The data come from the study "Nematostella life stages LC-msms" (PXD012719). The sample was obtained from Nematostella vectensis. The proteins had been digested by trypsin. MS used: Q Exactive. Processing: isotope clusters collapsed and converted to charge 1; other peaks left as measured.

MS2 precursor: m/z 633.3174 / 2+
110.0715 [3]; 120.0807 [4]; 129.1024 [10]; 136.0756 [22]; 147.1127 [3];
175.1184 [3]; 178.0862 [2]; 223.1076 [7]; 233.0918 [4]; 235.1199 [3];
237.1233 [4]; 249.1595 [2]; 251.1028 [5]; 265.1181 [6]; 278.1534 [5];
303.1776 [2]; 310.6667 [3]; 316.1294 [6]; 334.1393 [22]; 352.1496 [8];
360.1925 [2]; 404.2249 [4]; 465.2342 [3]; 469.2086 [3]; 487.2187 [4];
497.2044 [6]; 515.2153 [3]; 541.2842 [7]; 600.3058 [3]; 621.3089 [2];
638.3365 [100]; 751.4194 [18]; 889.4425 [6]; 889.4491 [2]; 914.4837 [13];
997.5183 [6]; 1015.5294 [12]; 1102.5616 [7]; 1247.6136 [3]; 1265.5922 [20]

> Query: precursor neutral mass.
1264.620 Da, where the mass equals 2 times (m/z − 1.00728).

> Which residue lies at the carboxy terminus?
That is arginine (R).

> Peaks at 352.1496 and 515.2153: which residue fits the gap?
A difference of 163.0657 is observed; it matches tyrosine (Y), residue mass 163.0633.

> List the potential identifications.
1. YSTYLPHTAGR, 99%

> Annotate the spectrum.
- 175.1184: y1 +R
- 303.1776: y3 +AG
- 404.2249: y4 +T
- 541.2842: y5 +H
- 638.3365: y6 +P
- 751.4194: y7 +L
- 914.4837: y8 +Y
- 1015.5294: y9 +T
- 1102.5616: y10 +S
- 251.1028: b2 +YS
- 352.1496: b3 +T
- 515.2153: b4 +Y
- 621.3089: y6-NH3
- 310.6667: y6-H2O(2+)
- 997.5183: y9-H2O
- 233.0918: b2-H2O
- 334.1393: b3-H2O
- 497.2044: b4-H2O
- 223.1076: a2
- 487.2187: a4
- 235.1199: int. PH
- 237.1233: int. TY-CO
- 265.1181: int. TY
- 465.2342: int. STYL
- 110.0715: Imm-H
- 136.0756: Imm-Y

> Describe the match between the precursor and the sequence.
The calculated m/z is 633.3173, so the error is +0.2 ppm.